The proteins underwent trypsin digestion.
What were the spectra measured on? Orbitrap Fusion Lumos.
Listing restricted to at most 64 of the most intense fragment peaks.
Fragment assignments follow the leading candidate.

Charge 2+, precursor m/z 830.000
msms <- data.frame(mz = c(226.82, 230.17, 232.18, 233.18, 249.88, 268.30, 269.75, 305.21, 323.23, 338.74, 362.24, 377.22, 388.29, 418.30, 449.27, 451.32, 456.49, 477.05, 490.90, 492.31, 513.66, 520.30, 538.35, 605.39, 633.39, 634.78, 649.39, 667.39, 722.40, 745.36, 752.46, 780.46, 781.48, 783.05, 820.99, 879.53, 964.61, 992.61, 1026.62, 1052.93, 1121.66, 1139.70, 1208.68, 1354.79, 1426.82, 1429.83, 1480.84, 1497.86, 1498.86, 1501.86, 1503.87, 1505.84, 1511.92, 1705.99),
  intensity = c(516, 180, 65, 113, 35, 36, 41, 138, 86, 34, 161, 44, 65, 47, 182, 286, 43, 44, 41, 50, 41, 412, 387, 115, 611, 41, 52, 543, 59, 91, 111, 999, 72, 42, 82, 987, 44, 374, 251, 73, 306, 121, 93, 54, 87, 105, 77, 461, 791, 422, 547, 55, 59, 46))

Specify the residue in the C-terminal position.
K (lysine).

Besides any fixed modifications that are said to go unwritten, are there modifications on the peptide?
Yes, it has a TMTpro tag on the N-terminus and a TMTpro tag on K10.

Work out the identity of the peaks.
- 451.32: y1 +K(tmtpro)
- 538.35: y2 +S
- 667.39: y3 +E
- 1026.62: y6 +FVI
- 1139.70: y7 +L
- 649.39: y9++ +SA
- 362.24: b1 +(tmtpro)-G
- 449.27: b2 +S
- 520.30: b3 +A
- 633.39: b4 +L
- 780.46: b5 +F
- 879.53: b6 +V
- 992.61: b7 +I
- 1121.66: b8 +E
- 1208.68: b9 +S
- 492.31: a3
- 605.39: a4
- 752.46: a5
- 964.61: a7
- 820.99: precursor-H2O++
- 305.21: intact tag

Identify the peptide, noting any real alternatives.
(tmtpro)-GSALFVIESK(tmtpro) (prob. 99%)

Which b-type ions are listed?
b1, b2, b3, b4, b5, b6, b7, b8 and b9.